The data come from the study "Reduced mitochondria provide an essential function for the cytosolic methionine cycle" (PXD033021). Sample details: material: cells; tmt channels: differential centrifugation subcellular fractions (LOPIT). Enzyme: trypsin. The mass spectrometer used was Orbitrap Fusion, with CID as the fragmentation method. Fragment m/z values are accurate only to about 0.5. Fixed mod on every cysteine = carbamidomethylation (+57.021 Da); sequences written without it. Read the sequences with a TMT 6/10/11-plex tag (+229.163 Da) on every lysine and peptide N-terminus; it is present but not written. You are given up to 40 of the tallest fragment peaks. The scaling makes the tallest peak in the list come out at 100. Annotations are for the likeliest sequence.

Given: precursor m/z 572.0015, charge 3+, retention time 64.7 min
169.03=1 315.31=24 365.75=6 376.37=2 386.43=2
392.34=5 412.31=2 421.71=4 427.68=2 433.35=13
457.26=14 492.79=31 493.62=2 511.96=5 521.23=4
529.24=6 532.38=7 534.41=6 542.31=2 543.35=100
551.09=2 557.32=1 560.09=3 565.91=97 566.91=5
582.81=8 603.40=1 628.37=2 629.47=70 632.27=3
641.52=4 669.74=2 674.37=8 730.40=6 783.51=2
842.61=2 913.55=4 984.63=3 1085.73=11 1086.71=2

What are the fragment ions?
376.37  y1
433.35  y2
532.38  y3
629.47  y4
315.31  y4 2+
730.40  y5
365.75  y5 2+
603.40  b4
674.37  b5
842.61  b7
421.71  b7 2+
913.55  b8
984.63  b9
492.79  b9 2+
1085.73  b10
543.35  b10 2+
641.52  b12 2+
783.51  y6-H2O
511.96  y9-H2O 2+
534.41  b10-H2O 2+
582.81  b11-H2O 2+
457.26  b3-H2O or b8 2+
565.91  parent-H2O 3+
1086.71  b10 M+1

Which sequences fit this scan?
SASQAPAAATPVGK
Certainty: 99%

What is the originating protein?
protein-tyrosine-phosphatase (PAPYR_2310, A0ABQ8UQ43), residues 188 to 201.

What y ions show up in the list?
y1, y2, y3, y4 and y5.

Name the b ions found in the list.
b4, b5, b7, b8, b9, b10 and b12.

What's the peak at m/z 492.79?
m/z 492.79: b9 2+, the first 9 residues (SASQAPAAA), charge 2+.